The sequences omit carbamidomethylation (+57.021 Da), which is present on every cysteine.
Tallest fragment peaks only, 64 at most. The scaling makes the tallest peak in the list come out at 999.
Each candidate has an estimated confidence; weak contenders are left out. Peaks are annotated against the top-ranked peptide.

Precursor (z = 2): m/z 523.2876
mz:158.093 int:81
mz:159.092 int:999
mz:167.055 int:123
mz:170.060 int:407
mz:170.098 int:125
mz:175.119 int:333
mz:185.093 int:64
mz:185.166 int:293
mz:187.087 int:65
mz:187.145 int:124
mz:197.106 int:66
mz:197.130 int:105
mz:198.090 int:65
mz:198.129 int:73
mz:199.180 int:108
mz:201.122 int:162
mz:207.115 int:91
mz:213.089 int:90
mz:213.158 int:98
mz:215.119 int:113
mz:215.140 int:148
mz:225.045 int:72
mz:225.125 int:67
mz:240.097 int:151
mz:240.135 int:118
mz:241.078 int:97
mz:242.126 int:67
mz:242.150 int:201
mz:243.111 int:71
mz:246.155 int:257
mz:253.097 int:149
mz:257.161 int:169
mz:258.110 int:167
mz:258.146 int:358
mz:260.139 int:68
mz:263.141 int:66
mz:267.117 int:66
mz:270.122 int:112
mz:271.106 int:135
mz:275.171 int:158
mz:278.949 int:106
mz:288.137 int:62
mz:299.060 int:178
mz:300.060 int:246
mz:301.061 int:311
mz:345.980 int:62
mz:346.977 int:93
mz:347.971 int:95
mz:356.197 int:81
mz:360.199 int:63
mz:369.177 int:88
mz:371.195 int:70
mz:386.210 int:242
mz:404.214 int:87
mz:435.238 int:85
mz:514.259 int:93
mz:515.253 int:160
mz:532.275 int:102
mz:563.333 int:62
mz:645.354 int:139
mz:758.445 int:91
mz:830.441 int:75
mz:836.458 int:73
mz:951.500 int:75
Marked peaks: {"275.17": "y2 +QK", "404.21": "y3 +E", "532.28": "y4 +Q", "645.35": "y5 +L", "758.45": "y6 +L", "288.14": "b2 +WT", "257.16": "y2-H2O", "258.15": "y2-NH3", "386.21": "y3-H2O", "514.26": "y4-H2O", "515.25": "y4-NH3", "270.12": "b2-H2O", "260.14": "a2", "371.20": "internal-LQE", "159.09": "imm W"}
Proposed peptides:
1) WTLLQEQK, 99%
Modifications: none
Calculated mass: 1044.5604 Da
Precursor error: +0.2 ppm
Cleavages seen: 5 of 7
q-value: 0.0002
Protein: Keratin, type II cytoskeletal 7 (KRT7, P08729)
Residues: 123-130
Stretches of unproven order: W1-T2, Q7-K8

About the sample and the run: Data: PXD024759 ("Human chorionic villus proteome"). Source species: Homo sapiens. The sample: material: chorionic villus. Proteolytic enzyme: trypsin. What were the spectra measured on? Q Exactive.